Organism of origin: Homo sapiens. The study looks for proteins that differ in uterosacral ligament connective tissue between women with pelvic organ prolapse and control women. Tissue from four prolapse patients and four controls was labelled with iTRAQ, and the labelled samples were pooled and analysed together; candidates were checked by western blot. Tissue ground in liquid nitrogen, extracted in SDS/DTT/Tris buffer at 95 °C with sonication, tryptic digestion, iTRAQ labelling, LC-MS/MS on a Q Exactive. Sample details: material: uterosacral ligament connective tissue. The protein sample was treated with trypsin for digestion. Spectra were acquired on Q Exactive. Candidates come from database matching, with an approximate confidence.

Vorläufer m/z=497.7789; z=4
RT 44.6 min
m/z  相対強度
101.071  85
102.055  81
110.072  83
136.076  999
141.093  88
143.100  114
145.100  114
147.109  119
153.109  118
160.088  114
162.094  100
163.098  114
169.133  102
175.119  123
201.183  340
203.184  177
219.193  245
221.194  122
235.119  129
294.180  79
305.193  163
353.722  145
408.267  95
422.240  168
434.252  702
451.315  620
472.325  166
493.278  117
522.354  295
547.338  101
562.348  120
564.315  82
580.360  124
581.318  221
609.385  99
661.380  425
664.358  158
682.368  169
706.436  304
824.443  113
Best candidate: [iTRAQ8plex]-EFTPPVQAAYQ[Deamidated]K[iTRAQ8plex]
Match confidence: medium
Next best: none found
What each peak is:
101.071,Q immonium
102.055,E immonium
136.076,Y immonium
294.180,internal PPV
422.240,internal PPVQ
434.252,b(1)
451.315,y(1)
493.278,p-H2O(4+)
562.348,y(2)-H2O
564.315,internal PPVQAA
580.360,y(2)
581.318,b(2)
664.358,b(3)-H2O
682.368,b(3)